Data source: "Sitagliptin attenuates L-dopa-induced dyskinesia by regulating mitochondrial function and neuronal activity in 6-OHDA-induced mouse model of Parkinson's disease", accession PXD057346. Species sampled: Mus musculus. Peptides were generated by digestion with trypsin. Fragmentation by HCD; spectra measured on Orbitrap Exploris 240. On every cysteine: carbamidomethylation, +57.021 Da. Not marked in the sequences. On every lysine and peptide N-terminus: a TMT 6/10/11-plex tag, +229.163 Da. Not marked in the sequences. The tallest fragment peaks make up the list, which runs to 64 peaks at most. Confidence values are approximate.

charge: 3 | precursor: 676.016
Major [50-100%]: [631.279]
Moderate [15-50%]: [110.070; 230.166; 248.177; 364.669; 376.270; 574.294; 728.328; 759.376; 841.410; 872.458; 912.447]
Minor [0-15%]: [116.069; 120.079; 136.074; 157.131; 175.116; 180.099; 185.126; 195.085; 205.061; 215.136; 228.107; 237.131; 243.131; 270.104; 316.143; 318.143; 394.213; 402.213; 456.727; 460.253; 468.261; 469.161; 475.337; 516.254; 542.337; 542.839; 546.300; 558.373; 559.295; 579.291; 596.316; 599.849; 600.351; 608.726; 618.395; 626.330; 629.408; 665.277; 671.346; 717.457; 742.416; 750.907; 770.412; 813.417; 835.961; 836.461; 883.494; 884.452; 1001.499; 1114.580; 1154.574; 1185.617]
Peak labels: [(175.116, "y1 +R"), (468.261, "y4 +GHV"), (596.316, "y5 +Q"), (759.376, "y6 +Y"), (872.458, "y7 +L"), (1001.499, "y8 +E"), (1114.580, "y9 +L"), (1185.617, "y10 +A"), (402.213, "b2 +GD"), (516.254, "b3 +N"), (631.279, "b4 +D"), (728.328, "b5 +P"), (841.410, "b6 +L"), (912.447, "b7 +A"), (1154.574, "b9 +LE"), (394.213, "y3-NH3"), (579.291, "y5-NH3"), (813.417, "a6"), (884.452, "a7"), (157.131, "internal LA-CO"), (185.126, "internal LA"), (195.085, "internal GH"), (215.136, "internal LE-CO"), (237.131, "internal HV"), (243.131, "internal LE"), (110.070, "imm(H)"), (136.074, "imm(Y)"), (230.166, "tag ion")]
Peptide matches:
1. GDNDPLALELYQGHVR | very strong, 99%
Elemental formula: C86[13C]4H141N24[15N]O28
Monoisotopic mass: 2025.0482 Da
Backbone bonds with an ion: 12 of 15
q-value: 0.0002
Taxon: Mus musculus
Neutral mass: 2025.026 Da
Residues the ladder does not order: G1-D2, G13-V15